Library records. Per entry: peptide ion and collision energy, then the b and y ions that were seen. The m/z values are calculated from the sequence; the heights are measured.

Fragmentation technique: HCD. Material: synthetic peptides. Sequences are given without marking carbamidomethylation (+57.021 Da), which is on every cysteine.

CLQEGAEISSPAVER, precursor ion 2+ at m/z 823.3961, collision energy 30
175.119 11 y1
274.122 42 b2
304.162 13 y2
402.181 53 b3
403.230 4 y3
474.267 2 y4
531.223 26 b4
571.320 39 y5
588.245 5 b5
658.352 33 y6
686.839 8 y13++
745.384 100 y7
788.324 13 b7
858.468 61 y8
901.408 6 b8
987.511 63 y9
1058.548 31 y10
1115.569 91 y11
1244.612 65 y12
1372.670 29 y13

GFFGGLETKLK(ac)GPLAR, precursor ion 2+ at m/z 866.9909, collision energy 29
175.119 26 y1
205.097 26 b2
246.156 7 y2
409.187 6 b4
456.293 21 y4
466.208 13 b5
513.314 100 y5
579.293 8 b6
634.390 7 y11++
662.901 18 y12++
683.420 72 y6
691.412 50 y13++
708.335 14 b7
764.946 94 y14++
796.504 77 y7
809.383 4 b8
838.480 5 y15++
924.599 49 y8
937.478 7 b9
1025.647 75 y9
1050.562 16 b10
1154.689 69 y10
1220.667 28 b11
1267.773 13 y11
1277.689 5 b12
1324.795 19 y12
1381.816 41 y13
1528.885 5 y14

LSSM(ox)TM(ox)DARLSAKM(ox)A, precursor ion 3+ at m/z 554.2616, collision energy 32
201.123 56 b2
237.090 60 y2
365.185 16 y3
396.723 10 y7++
432.242 73 y8++
436.222 8 y4
489.755 6 y9++
523.254 14 y5
563.273 18 y10++
569.765 5 b10++
613.797 65 y11++
636.339 6 y6
687.315 30 y12++
730.831 86 y13++
774.347 100 y14++
863.477 12 y8
978.504 8 y9
1025.439 6 b9
1226.587 10 y11

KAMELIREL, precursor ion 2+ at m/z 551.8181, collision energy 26
132.102 2 y1
200.139 15 b2
331.180 7 b3
417.246 11 y3
421.749 6 b7++
452.252 1 y7++
460.222 6 b4
486.271 12 b8++
530.330 21 y4
573.307 6 b5
643.414 26 y5
686.391 7 b6
772.456 33 y6
842.492 2 b7
903.497 85 y7
974.534 100 y8

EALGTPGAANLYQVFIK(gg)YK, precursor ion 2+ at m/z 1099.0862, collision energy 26
201.087 3 b2
310.176 5 y2
314.171 2 b3
371.193 2 b4
472.240 13 b5
552.314 10 y3
665.398 6 y4
697.352 3 b8
812.466 10 y5
863.470 100 y14++
911.535 5 y6
913.994 9 y15++
942.504 9 y16++
995.516 3 b11
999.046 9 y17++
1034.565 2 y18++
1039.594 7 y7
1202.657 11 y8
1315.741 5 y9
1429.784 8 y10
1500.821 9 y11
1571.858 3 y12
1628.880 3 y13
1725.932 33 y14

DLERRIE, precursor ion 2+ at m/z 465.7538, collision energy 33
148.060 8 y1
229.118 10 b2
261.145 3 y2
287.177 39 y4++
335.685 24 b5++
351.698 4 y5++
392.227 3 b6++
408.240 100 y6++
417.246 6 y3
514.262 2 b4
670.363 1 b5

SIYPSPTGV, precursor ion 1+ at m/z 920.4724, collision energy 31
201.123 8 b2
276.155 7 y3
364.187 6 b3
373.208 100 y4
460.240 15 y5
461.239 2 b4
557.293 59 y6
720.356 19 y7